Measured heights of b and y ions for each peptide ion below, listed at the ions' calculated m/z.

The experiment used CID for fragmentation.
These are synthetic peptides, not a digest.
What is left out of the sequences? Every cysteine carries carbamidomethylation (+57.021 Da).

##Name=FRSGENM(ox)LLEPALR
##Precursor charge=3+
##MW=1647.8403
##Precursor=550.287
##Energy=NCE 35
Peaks
- 175.119   20 = y1
- 228.650   80 = y4++
- 288.203   20 = y2
- 293.171   20 = y5++
- 304.177   30 = b2
- 349.713   70 = y6++
- 359.240   30 = y3
- 406.255   70 = y7++
- 419.679   310 = b7++
- 456.293   819 = y4
- 476.221   889 = b8++
- 479.773   50 = y8++
- 532.763   809 = b9++
- 536.795   30 = y9++
- 577.273   20 = b5
- 585.336   999 = y5
- 597.285   609 = b10++
- 645.811   20 = b11++
- 673.343   30 = y12++
- 681.330   20 = b12++
- 691.316   40 = b6
- 698.420   689 = y6
- 737.872   70 = b13++
- 811.504   170 = y7
- 838.351   90 = b7
- 951.435   110 = b8
- 1064.519   40 = b9
- 1193.562   30 = b10

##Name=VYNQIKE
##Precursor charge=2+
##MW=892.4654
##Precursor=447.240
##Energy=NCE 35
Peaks
- 148.060   140 = y1
- 259.153   10 = y4++
- 263.139   280 = b2
- 276.155   200 = y2
- 373.713   60 = b6++
- 377.182   50 = b3
- 389.239   110 = y3
- 397.706   30 = y6++
- 505.241   80 = b4
- 517.298   80 = y4
- 618.325   370 = b5
- 631.341   999 = y5
- 746.420   180 = b6
- 794.404   150 = y6

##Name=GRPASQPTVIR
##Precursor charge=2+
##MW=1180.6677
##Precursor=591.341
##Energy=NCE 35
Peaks
- 175.119   50 = y1
- 214.130   150 = b2
- 288.203   20 = y2
- 357.219   20 = y6++
- 387.271   40 = y3
- 398.209   10 = b8++
- 447.743   50 = b9++
- 469.252   50 = b5
- 484.780   240 = y9++
- 488.319   10 = y4
- 504.285   30 = b10++
- 562.830   50 = y10++
- 585.372   160 = y5
- 597.310   130 = b6
- 694.363   30 = b7
- 713.430   40 = y6
- 795.411   40 = b8
- 800.462   110 = y7
- 871.500   40 = y8
- 894.479   110 = b9
- 968.552   999 = y9
- 1007.563   260 = b10

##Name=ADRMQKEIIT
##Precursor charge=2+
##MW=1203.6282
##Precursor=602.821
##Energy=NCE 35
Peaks
- 233.150   40 = y2
- 343.172   60 = b3
- 346.234   10 = y3
- 365.687   60 = b6++
- 430.208   130 = b7++
- 474.213   100 = b4
- 475.276   30 = y4
- 486.750   619 = b8++
- 509.789   220 = y8++
- 543.292   999 = b9++
- 567.303   40 = y9++
- 730.366   120 = b6
- 731.430   50 = y6
- 859.409   120 = b7
- 972.493   150 = b8
- 1085.577   10 = b9

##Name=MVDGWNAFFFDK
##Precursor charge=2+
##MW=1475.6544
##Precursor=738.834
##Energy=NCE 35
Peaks
- 231.116   90 = b2
- 262.140   90 = y2
- 346.143   80 = b3
- 403.165   30 = b4
- 409.208   220 = y3
- 537.756   30 = y8++
- 556.277   390 = y4
- 589.244   180 = b5
- 623.780   130 = y10++
- 673.314   130 = y11++
- 703.287   400 = b6
- 774.324   350 = b7
- 888.425   639 = y7
- 921.392   100 = b8
- 1068.461   110 = b9
- 1074.504   180 = y8
- 1131.526   250 = y9
- 1215.529   70 = b10
- 1246.553   999 = y10
- 1330.556   60 = b11
- 1345.621   40 = y11

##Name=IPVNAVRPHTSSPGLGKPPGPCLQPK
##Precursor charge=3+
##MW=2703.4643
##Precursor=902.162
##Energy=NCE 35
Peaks
- 448.737   10 = y8++
- 485.308   10 = y4
- 492.791   20 = b9++
- 495.293   20 = b5
- 497.263   130 = y9++
- 543.314   20 = b10++
- 561.310   20 = y10++
- 586.830   30 = b11++
- 589.821   20 = y11++
- 594.361   10 = b6
- 630.346   30 = b12++
- 645.339   20 = y5
- 674.874   10 = y13++
- 678.873   40 = b13++
- 707.383   120 = b14++
- 723.400   90 = y14++
- 742.392   30 = y6
- 750.462   220 = b7
- 763.926   190 = b15++
- 766.916   40 = y15++
- 792.436   130 = b16++
- 799.413   100 = y7
- 810.432   60 = y16++
- 847.515   160 = b8
- 856.484   999 = b17++
- 860.956   30 = y17++
- 896.466   30 = y8
- 978.012   30 = y19++
- 984.574   40 = b9
- 993.519   989 = y9
- 1056.063   20 = y20++
- 1085.621   30 = b10
- 1105.597   50 = y21++
- 1110.589   20 = b22++
- 1121.614   40 = y10
- 1141.115   30 = y22++
- 1167.131   40 = b23++
- 1172.653   30 = b11
- 1178.635   80 = y11
- 1198.137   50 = y23++
- 1231.160   390 = b24++
- 1247.671   60 = y24++
- 1259.686   110 = b12
- 1296.197   10 = y25++
- 1413.760   10 = b14
- 1445.793   20 = y14
- 1526.844   10 = b15
- 1583.865   10 = b16
- 1711.960   30 = b17

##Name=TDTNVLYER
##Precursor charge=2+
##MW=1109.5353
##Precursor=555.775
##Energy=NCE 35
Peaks
- 175.119   30 = y1
- 217.082   100 = b2
- 304.162   150 = y2
- 318.130   40 = b3
- 432.173   60 = b4
- 447.738   100 = y7++
- 467.225   559 = y3
- 531.241   539 = b5
- 580.309   999 = y4
- 644.325   230 = b6
- 679.377   160 = y5
- 793.420   150 = y6
- 807.388   90 = b7
- 894.468   400 = y7
- 936.431   40 = b8
- 1009.495   10 = y8

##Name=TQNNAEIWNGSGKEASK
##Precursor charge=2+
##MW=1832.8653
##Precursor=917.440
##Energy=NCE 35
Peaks
- 305.182   90 = y3
- 344.156   50 = b3
- 382.201   20 = y8++
- 434.225   110 = y4
- 439.222   40 = y9++
- 458.199   50 = b4
- 529.237   100 = b5
- 532.262   10 = y10++
- 562.320   70 = y5
- 588.804   40 = y11++
- 619.341   170 = y6
- 653.325   20 = y12++
- 658.279   120 = b6
- 688.844   60 = y13++
- 700.831   20 = b13++
- 706.373   140 = y7
- 745.865   140 = y14++
- 763.394   320 = y8
- 765.353   70 = b14++
- 771.363   190 = b7
- 800.871   20 = b15++
- 802.887   559 = y15++
- 844.387   70 = b16++
- 866.916   30 = y16++
- 877.437   579 = y9
- 957.442   90 = b8
- 1063.517   999 = y10
- 1071.485   30 = b9
- 1128.507   20 = b10
- 1176.601   649 = y11
- 1215.539   30 = b11
- 1305.643   370 = y12
- 1376.680   150 = y13
- 1400.655   30 = b13
- 1490.723   50 = y14
- 1529.698   70 = b14
- 1600.735   90 = b15
- 1604.766   90 = y15
- 1687.767   30 = b16

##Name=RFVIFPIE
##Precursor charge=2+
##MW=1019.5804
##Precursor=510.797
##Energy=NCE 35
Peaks
- 148.060   70 = y1
- 261.145   30 = y2
- 332.202   10 = b5++
- 358.197   869 = y3
- 380.729   579 = b6++
- 403.245   60 = b3
- 437.271   480 = b7++
- 505.266   210 = y4
- 516.329   140 = b4
- 618.350   30 = y5
- 663.398   999 = b5
- 760.450   20 = b6
- 873.535   619 = b7

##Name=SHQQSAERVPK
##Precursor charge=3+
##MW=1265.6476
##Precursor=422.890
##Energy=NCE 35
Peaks
- 147.113   30 = y1
- 225.098   460 = b2
- 241.111   10 = b4++
- 244.166   50 = y2
- 250.171   100 = y4++
- 284.627   20 = b5++
- 314.692   50 = y5++
- 343.234   40 = y3
- 350.211   30 = y6++
- 353.157   50 = b3
- 384.667   40 = b7++
- 393.727   400 = y7++
- 457.756   150 = y8++
- 462.718   170 = b8++
- 481.215   40 = b4
- 499.335   80 = y4
- 512.252   619 = b9++
- 521.786   999 = y9++
- 560.778   170 = b10++
- 568.247   20 = b5
- 590.315   30 = y10++
- 628.378   90 = y5
- 639.284   10 = b6
- 699.415   40 = y6
- 768.327   30 = b7
- 786.447   40 = y7
- 914.505   10 = y8

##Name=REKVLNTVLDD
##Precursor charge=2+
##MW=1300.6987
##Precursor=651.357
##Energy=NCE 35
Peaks
- 249.072   30 = y2
- 286.151   30 = b2
- 362.156   70 = y3
- 370.724   30 = b6++
- 414.246   50 = b3
- 421.248   20 = b7++
- 461.224   150 = y4
- 470.782   80 = b8++
- 513.314   320 = b4
- 527.324   160 = b9++
- 562.272   60 = y5
- 573.306   20 = y10++
- 584.838   999 = b10++
- 626.398   160 = b5
- 740.441   130 = b6
- 789.399   40 = y7
- 841.489   70 = b7
- 888.467   10 = y8
- 940.557   290 = b8
- 1053.641   30 = b9